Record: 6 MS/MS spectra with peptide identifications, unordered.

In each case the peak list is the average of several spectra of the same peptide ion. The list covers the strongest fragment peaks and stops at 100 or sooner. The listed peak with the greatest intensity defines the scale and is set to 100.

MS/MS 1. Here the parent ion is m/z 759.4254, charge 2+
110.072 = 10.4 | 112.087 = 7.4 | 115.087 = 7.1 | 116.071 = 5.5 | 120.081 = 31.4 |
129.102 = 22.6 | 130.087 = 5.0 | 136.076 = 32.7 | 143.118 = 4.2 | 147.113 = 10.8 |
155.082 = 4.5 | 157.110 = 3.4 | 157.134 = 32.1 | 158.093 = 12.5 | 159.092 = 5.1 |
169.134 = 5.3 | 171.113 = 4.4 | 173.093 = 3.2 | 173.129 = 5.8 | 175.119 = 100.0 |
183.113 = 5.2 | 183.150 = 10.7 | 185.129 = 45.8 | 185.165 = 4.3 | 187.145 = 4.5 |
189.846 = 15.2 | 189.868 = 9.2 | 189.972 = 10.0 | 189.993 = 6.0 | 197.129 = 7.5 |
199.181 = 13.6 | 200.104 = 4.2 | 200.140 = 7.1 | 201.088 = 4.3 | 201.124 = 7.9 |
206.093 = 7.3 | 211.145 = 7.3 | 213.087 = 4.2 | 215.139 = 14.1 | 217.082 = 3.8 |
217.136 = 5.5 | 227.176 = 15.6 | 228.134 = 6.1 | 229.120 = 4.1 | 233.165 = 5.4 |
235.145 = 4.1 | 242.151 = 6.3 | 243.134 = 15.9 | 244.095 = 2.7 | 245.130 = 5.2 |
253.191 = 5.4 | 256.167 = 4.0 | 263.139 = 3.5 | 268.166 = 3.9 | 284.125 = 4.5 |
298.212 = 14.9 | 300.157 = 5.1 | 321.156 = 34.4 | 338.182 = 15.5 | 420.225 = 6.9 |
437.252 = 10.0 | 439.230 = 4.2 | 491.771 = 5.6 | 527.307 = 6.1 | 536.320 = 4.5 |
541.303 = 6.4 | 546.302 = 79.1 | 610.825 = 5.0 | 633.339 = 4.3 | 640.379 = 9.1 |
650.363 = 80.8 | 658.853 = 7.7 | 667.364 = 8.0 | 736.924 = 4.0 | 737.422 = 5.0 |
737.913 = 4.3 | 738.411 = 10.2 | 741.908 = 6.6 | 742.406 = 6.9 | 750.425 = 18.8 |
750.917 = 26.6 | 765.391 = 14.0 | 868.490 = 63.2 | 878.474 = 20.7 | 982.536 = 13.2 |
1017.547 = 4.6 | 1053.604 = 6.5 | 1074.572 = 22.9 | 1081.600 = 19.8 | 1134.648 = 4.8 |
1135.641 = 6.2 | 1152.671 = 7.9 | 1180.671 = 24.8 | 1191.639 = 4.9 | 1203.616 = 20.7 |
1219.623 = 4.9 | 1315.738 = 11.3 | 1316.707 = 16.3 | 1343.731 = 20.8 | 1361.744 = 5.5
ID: ALLEGRLDNVVYR
Assignment confidence: very strong, 99%
Alternative assignments: none in contention
Matched intensity: 72% | Cleavages seen: 10 of 12 | Species: Escherichia coli | Order not fixed by the main ion series: A1-L2, G5-R6
Matched peaks:
112.087	imm. R-NH3
136.076	imm. Y
157.110	y1-H2O
157.134	a2
158.093	y1-NH3
175.119	y1
185.129	b2
199.181	internal LL-CO
201.124	internal LD-CO
215.139	internal LE-CO
227.176	internal LL
229.120	internal LD
235.145	internal VY-CO
243.134	internal LE
263.139	internal VY
298.212	b3
300.157	internal LEG
321.156	y2-NH3
338.182	y2
420.225	y3-NH3
437.252	y3
491.771	b9++
536.320	y4
541.303	b10++
546.302	y9++
610.825	y10++
633.339	y5-NH3
640.379	b6
650.363	y5
658.853	y11-NH3++
667.364	y11++
750.425	parent-H2O++
750.917	parent-NH3++
765.391	y6
868.490	b8
878.474	y7
982.536	b9
1017.547	y8-NH3
1053.604	a10
1074.572	y9-NH3
1081.600	b10
1152.671	a11
1180.671	b11
1203.616	y10-NH3
1315.738	a12
1316.707	y11-NH3
1343.731	b12

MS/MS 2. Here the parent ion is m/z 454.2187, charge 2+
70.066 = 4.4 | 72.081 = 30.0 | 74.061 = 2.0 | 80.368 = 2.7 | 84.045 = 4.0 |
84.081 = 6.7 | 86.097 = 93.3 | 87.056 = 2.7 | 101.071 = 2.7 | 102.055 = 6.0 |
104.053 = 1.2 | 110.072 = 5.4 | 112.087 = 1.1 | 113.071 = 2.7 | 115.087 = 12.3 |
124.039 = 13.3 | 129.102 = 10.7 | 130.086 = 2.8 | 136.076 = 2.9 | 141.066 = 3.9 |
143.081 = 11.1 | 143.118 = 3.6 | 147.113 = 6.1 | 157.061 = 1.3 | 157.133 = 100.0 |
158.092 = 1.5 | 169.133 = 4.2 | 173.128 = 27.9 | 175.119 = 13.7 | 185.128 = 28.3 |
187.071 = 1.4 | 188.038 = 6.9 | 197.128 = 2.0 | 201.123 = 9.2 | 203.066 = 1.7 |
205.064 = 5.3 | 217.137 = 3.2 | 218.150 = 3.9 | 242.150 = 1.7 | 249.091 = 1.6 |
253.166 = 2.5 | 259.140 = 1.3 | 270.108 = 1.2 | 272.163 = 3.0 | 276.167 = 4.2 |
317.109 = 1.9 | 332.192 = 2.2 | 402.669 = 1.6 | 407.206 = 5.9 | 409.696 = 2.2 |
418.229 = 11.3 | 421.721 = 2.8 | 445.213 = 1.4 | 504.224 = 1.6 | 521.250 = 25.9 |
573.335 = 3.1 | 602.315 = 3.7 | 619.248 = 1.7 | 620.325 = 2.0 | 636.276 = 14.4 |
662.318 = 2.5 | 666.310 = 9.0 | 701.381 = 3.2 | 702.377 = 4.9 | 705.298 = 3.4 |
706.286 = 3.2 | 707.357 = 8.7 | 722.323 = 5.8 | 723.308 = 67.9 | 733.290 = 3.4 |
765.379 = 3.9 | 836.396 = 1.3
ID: ALSN(deam)NMTR
Assignment confidence: very strong, 98%
Alternative assignments: none in contention
Matched intensity: 64% | Cleavages seen: 7 of 7 | Species: Escherichia coli | Order not fixed by the main ion series: none
Matched peaks:
74.061	imm. T
86.097	imm. L/I
87.056	imm. N
104.053	imm. M
112.087	imm. R-NH3
157.133	a2
158.092	y1-NH3
173.128	internal LS-CO
175.119	y1
185.128	b2
201.123	internal LS
203.066	internal SN(deam)
259.140	y2-NH3
272.163	b3
276.167	y2
317.109	internal SN(deam)N
407.206	y3
409.696	y7-H2O++
445.213	parent-H2O++
504.224	y4-NH3
521.250	y4
619.248	y5-NH3
636.276	y5
705.298	y6-H2O
706.286	y6-NH3
723.308	y6
836.396	y7

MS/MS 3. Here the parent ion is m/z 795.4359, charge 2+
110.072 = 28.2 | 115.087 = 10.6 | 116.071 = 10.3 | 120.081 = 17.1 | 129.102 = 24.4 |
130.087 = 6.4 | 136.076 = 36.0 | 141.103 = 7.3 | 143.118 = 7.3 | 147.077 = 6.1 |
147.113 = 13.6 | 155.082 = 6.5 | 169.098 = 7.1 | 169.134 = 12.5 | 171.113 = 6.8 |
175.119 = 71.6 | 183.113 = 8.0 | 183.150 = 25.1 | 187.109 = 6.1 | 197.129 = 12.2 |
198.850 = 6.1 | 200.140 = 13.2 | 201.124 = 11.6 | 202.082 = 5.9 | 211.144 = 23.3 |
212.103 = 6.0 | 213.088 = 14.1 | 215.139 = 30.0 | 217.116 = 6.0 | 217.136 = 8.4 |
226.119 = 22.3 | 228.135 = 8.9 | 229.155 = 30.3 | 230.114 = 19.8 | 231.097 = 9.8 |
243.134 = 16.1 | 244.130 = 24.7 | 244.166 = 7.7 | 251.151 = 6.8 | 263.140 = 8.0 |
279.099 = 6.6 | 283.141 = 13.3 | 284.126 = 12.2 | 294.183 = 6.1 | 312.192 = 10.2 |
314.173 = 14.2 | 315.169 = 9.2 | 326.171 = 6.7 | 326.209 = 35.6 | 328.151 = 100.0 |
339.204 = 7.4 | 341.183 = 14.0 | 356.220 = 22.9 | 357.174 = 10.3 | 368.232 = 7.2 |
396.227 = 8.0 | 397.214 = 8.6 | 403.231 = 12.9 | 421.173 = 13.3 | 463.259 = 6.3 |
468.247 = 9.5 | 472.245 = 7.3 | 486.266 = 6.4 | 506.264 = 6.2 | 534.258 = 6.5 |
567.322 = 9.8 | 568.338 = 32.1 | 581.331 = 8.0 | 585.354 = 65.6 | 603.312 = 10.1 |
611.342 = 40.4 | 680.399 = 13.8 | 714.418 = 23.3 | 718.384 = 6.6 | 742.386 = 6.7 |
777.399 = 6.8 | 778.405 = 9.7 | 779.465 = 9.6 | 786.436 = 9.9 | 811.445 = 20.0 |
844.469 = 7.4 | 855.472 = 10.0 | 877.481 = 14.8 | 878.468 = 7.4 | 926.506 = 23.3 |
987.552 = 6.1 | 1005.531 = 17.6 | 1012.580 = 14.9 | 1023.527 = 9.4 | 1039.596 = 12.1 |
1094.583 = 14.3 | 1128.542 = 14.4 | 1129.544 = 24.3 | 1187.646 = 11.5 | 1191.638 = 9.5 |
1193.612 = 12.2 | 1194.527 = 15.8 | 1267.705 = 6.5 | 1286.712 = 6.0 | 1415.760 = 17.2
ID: AAYDLLALRAEVER
Assignment confidence: very strong, 99%
Alternative assignments: none in contention
Matched intensity: 23% | Cleavages seen: 7 of 13 | Species: Escherichia coli | Order not fixed by the main ion series: A1-D4, L6-A7, L8-R9, A10-E11
Matched peaks:
115.087	a2
136.076	imm. Y
175.119	y1
403.231	y3
421.173	b4
506.264	a5
534.258	b5
585.354	y10++
603.312	y5
718.384	b7
742.386	y6-NH3
786.436	parent-H2O++
855.472	y7-NH3
926.506	y8-NH3
1039.596	y9-NH3
1187.646	b11
1267.705	y11-NH3
1286.712	b12
1415.760	b13

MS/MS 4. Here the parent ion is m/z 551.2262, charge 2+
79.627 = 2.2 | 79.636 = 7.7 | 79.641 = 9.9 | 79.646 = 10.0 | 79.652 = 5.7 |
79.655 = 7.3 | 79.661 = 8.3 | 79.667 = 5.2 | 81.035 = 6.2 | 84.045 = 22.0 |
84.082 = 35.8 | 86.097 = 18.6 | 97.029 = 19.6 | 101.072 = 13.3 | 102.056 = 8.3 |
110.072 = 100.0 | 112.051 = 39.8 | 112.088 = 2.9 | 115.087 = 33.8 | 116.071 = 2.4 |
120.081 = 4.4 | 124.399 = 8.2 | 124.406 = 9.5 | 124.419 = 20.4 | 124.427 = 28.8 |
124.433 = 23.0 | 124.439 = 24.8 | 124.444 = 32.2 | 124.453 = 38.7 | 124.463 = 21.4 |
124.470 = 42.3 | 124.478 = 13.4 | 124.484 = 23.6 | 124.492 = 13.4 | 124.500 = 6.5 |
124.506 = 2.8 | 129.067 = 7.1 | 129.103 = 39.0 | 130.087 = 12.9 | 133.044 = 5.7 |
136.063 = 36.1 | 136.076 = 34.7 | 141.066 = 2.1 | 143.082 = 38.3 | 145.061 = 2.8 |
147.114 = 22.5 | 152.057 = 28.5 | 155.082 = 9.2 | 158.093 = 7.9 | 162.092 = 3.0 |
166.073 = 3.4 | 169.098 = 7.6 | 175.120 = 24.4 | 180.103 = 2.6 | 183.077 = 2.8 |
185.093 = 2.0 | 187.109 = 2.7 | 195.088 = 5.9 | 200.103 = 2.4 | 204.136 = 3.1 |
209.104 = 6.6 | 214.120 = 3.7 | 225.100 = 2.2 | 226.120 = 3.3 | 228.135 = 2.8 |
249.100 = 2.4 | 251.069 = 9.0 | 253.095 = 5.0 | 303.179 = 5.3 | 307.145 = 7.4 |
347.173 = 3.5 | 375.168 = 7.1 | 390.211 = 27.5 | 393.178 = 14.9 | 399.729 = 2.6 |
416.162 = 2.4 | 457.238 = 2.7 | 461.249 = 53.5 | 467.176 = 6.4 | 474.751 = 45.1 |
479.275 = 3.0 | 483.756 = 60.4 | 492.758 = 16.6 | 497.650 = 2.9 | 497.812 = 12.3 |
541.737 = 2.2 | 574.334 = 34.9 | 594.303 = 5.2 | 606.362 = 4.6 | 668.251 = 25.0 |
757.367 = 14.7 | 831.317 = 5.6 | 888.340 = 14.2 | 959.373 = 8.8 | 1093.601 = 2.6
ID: AAAGYSNC(cam)C(cam)K
Assignment confidence: very strong, 99%
Alternative assignments: none in contention
Matched intensity: 21% | Cleavages seen: 7 of 9 | Species: Escherichia coli | Order not fixed by the main ion series: S6-N7
Matched peaks:
84.082	imm. K-NH3
115.087	a2
129.103	y1-H2O
130.087	y1-NH3
133.044	imm. C(cam)
136.076	imm. Y
143.082	b2
147.114	y1
214.120	b3
307.145	y2
416.162	y6++
467.176	y3
668.251	y5
831.317	y6
888.340	y7
959.373	y8

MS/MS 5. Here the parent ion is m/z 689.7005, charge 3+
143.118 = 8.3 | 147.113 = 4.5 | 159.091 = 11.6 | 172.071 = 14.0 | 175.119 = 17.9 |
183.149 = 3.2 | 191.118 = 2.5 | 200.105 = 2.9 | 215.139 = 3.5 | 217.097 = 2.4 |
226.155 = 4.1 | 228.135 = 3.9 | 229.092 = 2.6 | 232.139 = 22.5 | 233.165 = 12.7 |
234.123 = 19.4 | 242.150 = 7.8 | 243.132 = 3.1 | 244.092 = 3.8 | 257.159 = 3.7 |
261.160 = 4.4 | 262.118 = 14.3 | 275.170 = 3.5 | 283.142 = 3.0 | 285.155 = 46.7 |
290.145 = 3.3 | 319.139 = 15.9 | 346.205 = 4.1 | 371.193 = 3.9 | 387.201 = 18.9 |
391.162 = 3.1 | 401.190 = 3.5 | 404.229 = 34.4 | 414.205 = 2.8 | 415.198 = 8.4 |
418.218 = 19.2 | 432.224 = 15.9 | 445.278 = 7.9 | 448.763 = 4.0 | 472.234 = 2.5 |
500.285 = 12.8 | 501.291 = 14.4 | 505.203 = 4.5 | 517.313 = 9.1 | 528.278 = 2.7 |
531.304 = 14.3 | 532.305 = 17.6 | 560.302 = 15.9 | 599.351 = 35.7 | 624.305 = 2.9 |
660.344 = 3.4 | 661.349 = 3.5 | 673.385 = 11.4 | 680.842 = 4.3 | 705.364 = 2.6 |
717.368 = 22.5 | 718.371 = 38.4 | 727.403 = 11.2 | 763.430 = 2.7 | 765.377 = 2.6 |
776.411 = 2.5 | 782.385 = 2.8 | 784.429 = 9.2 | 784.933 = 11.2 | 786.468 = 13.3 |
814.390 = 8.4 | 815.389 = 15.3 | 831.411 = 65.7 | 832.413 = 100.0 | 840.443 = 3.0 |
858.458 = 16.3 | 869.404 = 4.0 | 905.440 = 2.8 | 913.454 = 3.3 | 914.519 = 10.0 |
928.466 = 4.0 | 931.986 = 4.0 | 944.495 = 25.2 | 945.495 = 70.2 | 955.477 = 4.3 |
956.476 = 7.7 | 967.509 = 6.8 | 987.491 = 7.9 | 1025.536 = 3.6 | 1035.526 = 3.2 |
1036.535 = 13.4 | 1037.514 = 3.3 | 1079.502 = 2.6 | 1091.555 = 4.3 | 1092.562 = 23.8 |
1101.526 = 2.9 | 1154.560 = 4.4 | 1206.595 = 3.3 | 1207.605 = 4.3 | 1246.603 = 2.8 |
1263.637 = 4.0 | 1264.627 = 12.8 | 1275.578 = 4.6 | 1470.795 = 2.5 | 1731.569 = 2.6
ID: AGLEEPKNWQQLLDVAQK
Assignment confidence: strong, 90%
Alternative assignments: none in contention
Matched intensity: 13% | Cleavages seen: 12 of 17 | Species: Escherichia coli | Order not fixed by the main ion series: A1-L3, K7-Q10
Matched peaks:
147.113	y1
159.091	imm. W
242.150	b3
257.159	y2-H2O
275.170	y2
346.205	y3
371.193	b4
445.278	y4
448.763	y8-H2O++
560.302	y5
673.385	y6
727.403	y12-NH3++
784.429	y13++
784.933	y13++ 13C
786.468	y7
840.443	y14-NH3++
913.454	y15++
914.519	y8
1470.795	y12

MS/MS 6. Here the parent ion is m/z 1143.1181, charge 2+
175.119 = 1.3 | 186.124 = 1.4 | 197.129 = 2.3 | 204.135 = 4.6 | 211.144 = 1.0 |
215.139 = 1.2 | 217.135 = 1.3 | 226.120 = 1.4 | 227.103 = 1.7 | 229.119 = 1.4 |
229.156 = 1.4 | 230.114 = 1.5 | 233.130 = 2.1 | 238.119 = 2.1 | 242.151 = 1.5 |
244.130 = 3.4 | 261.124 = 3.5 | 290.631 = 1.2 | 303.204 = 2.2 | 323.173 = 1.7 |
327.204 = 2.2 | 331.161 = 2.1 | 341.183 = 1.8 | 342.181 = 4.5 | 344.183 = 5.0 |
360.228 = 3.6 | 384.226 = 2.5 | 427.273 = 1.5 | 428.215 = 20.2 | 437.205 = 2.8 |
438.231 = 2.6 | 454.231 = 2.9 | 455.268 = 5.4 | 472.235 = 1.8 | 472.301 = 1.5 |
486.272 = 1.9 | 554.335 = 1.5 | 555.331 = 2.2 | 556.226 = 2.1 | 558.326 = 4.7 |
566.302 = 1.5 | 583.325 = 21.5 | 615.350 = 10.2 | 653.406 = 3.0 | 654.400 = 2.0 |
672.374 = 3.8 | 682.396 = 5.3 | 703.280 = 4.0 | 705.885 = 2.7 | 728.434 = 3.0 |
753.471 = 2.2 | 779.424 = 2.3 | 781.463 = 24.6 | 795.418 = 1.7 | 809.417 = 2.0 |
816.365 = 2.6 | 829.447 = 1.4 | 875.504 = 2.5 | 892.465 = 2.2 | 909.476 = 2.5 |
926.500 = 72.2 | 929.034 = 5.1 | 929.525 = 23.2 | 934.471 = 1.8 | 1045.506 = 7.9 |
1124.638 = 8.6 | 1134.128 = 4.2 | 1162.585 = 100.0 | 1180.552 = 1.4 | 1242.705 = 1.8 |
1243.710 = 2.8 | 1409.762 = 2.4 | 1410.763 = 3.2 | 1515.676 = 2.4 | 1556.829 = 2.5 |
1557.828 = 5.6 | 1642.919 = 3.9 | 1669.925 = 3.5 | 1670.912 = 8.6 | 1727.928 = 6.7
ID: AGLADPN(deam)RPIGSFLFLGPTGVGK
Assignment confidence: strong, 90%
Alternative assignments: none in contention
Matched intensity: 24% | Cleavages seen: 9 of 22 | Species: Escherichia coli | Order not fixed by the main ion series: A1-L3, A4-D5, P6-L14, P18-T19, G22-K23
Matched peaks:
186.124	y2-H2O
204.135	y2
242.151	b3
303.204	y3
360.228	y4
428.215	b5
558.326	y6
615.350	y7
705.885	b14++
728.434	y8
779.424	b15++
875.504	y9
929.525	y18++
1134.128	parent-H2O++
1410.763	b14
1557.828	b15
1642.919	a16
1670.912	b16
1727.928	b17

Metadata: Sample species: Escherichia coli. The method of fragmentation was HCD.